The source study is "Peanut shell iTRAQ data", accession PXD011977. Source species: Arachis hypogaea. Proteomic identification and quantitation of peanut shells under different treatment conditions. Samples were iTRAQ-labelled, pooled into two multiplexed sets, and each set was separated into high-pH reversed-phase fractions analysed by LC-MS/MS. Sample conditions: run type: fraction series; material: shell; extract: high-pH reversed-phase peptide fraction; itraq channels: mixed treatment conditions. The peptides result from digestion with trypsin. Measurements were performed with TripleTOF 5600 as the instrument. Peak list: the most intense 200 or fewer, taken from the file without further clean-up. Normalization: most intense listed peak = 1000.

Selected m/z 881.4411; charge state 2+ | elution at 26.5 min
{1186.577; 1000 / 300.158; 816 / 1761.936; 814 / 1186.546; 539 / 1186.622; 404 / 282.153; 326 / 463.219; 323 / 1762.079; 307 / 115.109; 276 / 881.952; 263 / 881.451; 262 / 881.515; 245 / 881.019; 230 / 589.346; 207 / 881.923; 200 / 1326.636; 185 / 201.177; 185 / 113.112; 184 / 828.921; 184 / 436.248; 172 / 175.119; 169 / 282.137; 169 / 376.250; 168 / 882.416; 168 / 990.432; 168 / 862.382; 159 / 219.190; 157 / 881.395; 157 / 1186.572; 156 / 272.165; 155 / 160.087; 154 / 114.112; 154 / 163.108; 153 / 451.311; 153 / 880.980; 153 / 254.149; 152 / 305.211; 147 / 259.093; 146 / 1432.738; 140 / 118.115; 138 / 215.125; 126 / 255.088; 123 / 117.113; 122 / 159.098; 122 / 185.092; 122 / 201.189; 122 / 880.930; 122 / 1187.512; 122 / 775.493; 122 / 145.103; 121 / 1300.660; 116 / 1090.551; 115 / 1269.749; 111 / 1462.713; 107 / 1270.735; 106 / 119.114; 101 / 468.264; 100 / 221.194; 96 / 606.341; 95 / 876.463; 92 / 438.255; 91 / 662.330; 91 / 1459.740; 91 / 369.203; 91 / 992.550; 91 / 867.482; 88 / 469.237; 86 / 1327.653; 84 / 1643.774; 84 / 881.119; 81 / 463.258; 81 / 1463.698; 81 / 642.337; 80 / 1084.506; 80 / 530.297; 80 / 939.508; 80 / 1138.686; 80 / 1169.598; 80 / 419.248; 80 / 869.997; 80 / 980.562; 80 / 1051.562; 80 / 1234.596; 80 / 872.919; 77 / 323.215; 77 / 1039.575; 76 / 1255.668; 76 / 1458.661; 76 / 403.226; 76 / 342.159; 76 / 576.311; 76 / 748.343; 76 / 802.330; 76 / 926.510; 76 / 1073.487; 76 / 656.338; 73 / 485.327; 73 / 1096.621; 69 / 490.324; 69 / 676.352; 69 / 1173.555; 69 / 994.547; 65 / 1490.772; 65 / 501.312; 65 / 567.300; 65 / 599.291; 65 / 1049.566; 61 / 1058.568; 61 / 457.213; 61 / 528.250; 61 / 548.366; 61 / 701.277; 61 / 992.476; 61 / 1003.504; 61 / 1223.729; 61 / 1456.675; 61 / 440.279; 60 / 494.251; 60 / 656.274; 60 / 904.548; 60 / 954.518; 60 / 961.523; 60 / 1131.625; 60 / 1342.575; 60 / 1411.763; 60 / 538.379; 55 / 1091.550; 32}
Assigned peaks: 175.119 -> y1 | 403.226 -> y3 | 748.343 -> y6 | 862.382 -> y7 | 990.432 -> y8 | 1186.572 -> y10 | 1462.713 -> y12 | 300.158 -> b3 | 463.219 -> b4 | 576.311 -> b5 | 272.165 -> a3 | 872.919 -> p-NH3++ | 113.112 -> tag reporter | 114.112 -> tag reporter | 115.109 -> tag reporter | 117.113 -> tag reporter | 118.115 -> tag reporter | 119.114 -> tag reporter
Matches:
#1 [+42.0106]-ASVYIPVQNSEEEVR | 99%
PTMs: acetylation on the N-terminus
Chemical formula: C76H120N20O28
Monoisotopic mass: 1760.8581 Da
Mass error: +5.4 ppm
Bonds covered: 8 of 14
Order taken from the database: A1-V3, P6-V7, S10-E12, E13-V14